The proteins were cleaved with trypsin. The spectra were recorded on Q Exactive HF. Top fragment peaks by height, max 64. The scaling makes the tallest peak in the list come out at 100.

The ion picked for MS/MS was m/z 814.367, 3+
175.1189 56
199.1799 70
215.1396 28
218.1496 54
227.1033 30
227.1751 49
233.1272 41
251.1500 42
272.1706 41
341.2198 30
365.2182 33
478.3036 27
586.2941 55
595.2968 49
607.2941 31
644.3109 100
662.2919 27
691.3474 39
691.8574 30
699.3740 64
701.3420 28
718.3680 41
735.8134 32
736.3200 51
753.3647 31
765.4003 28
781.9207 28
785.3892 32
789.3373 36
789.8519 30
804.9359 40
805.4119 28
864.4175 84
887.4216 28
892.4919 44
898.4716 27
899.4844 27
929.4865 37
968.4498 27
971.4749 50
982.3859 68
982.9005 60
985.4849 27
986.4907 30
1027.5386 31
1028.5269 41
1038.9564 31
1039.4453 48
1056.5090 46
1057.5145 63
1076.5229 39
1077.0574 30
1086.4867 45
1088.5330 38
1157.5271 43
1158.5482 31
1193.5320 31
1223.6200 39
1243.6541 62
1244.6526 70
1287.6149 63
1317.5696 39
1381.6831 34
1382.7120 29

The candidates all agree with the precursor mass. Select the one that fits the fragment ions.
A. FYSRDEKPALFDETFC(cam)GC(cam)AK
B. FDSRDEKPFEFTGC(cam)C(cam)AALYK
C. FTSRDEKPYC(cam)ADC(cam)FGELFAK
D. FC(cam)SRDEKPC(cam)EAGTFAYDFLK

C
Matched ions (b and y): 1 for A, 1 for B, 14 for C and 0 for D.

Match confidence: near certain
Fragment assignments: y2 218.1496, y3 365.2182, y4 478.3036, y8 971.4749, y9 1086.4867, y10 1157.5271, y11 1317.5696, y13^2 789.3373, b5 607.2941, b6 736.3200, b7 864.4175, b12^2 735.8134, b16^2 982.3859, b17^2 1038.9564